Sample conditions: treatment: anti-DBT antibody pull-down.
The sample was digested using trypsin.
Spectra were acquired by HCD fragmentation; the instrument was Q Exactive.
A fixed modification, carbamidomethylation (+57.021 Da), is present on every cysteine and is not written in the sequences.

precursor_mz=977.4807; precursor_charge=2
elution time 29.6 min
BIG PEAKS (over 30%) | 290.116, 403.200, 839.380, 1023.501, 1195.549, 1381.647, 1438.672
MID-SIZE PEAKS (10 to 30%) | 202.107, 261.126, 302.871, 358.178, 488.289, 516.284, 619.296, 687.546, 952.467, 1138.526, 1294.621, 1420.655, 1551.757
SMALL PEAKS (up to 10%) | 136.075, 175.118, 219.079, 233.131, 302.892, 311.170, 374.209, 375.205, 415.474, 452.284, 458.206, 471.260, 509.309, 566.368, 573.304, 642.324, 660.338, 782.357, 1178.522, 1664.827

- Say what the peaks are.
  [(175.118, "y1+ +R"), (619.296, "y5+"), (782.357, "y6+ +Y"), (839.380, "y7+ +G"), (952.467, "y8+ +L"), (1023.501, "y9+ +A"), (1138.526, "y10+ +D"), (1195.549, "y11+ +G"), (1294.621, "y12+ +V"), (1381.647, "y13+ +S"), (1438.672, "y14+ +G"), (1551.757, "y15+ +L"), (1664.827, "y16+ +L"), (290.116, "b3+ +AAM(+15.99)"), (403.200, "b4+ +L"), (516.284, "b5+ +L"), (573.304, "b6+ +G"), (660.338, "b7+ +S"), (1178.522, "y11-NH3+"), (1420.655, "y14-H2O+"), (452.284, "b5-CH4SO+"), (509.309, "b6-CH4SO+"), (642.324, "b7-H2O+"), (375.205, "a4+"), (488.289, "a5+"), (219.079, "int. AM(+15.99)"), (233.131, "int. M(+15.99)L-CO"), (261.126, "int. M(+15.99)L"), (374.209, "int. M(+15.99)LL"), (136.075, "immonium Y")]

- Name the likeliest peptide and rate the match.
  AAM(+15.99)LLGSVGDALGYGNICR (secure)

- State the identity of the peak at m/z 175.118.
  m/z 175.118: y1+, the last residue (R), charge 1+.